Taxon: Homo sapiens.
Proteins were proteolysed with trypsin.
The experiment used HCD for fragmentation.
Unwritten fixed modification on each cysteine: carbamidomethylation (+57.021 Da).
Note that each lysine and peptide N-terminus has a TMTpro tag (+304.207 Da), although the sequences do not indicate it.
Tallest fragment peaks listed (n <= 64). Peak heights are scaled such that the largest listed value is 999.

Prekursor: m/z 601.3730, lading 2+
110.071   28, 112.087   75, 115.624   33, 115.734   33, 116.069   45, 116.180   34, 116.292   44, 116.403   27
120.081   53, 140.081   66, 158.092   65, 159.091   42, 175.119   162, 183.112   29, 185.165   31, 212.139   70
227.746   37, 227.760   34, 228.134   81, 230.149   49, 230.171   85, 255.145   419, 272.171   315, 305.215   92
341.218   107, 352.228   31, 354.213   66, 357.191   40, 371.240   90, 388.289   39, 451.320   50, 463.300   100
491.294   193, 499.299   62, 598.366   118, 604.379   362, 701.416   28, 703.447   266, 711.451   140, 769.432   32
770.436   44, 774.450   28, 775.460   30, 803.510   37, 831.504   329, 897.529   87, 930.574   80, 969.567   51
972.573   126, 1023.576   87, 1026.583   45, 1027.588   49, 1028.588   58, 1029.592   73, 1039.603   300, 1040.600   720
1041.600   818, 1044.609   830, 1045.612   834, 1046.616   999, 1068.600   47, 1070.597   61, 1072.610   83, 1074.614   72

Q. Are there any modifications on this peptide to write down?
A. No, there is none to report.

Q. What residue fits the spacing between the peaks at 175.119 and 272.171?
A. A gap of 97.052 fits proline (P), residue mass 97.053.

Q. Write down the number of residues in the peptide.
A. It has 7 residues.

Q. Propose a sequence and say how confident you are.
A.
  WLVQVPR: 0.99

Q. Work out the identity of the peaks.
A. 112.087 [imm. R-NH3]; 158.092 [y1-NH3]; 159.091 [imm. W]; 175.119 [y1]; 255.145 [y2-NH3]; 272.171 [y2]; 305.215 [cleaved tag]; 341.218 [internal LVQ]; 354.213 [y3-NH3]; 371.240 [y3]; 463.300 [a1]; 491.294 [b1]; 499.299 [y4]; 598.366 [y5]; 604.379 [b2]; 703.447 [b3]; 711.451 [y6]; 803.510 [a4]; 831.504 [b4]; 930.574 [b5]

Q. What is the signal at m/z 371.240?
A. What appears at m/z 371.240 is y3, namely the last 3 residues (VPR), charge 1+.

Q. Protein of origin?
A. AMP deaminase 2 (AMPD2, Q01433), residues 516 to 522.

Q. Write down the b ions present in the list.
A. b1, b2, b3, b4 and b5.

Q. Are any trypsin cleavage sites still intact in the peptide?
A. It has none.